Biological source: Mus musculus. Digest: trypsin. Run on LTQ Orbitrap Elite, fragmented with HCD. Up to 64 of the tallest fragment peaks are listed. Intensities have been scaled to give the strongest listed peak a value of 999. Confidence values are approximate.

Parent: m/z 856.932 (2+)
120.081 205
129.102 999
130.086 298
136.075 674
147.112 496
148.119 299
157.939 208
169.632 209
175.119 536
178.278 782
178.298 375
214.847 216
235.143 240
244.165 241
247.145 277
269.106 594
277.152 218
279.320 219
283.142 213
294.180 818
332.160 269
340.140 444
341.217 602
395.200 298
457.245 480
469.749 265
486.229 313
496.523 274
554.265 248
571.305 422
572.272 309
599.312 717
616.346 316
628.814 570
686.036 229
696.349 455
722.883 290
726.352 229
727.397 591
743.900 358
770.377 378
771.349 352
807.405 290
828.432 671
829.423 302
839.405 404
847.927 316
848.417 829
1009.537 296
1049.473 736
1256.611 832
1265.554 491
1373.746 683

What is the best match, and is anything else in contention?
RAEELKTQANDYFK 99%

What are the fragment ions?
120.081 Imm-F, 129.102 y1-H2O, 130.086 y1-NH3, 136.075 Imm-Y, 147.112 y1, 277.152 y2-NH3, 294.180 y2, 457.245 y3, 469.749 b8-H2O²⁺, 486.229 b4, 554.265 y4-H2O, 571.305 b10²⁺, 572.272 y4, 599.312 b5, 628.814 b11²⁺, 727.397 b6, 770.377 y13-NH3²⁺, 847.927 precursor-H2O²⁺, 848.417 precursor-NH3²⁺, 1009.537 b9-H2O, 1256.611 b11

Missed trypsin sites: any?
n = 2; after R1 and K6.

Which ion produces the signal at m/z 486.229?
The signal at m/z 486.229 is annotated b4: the first 4 residues (RAEE), charge 1+.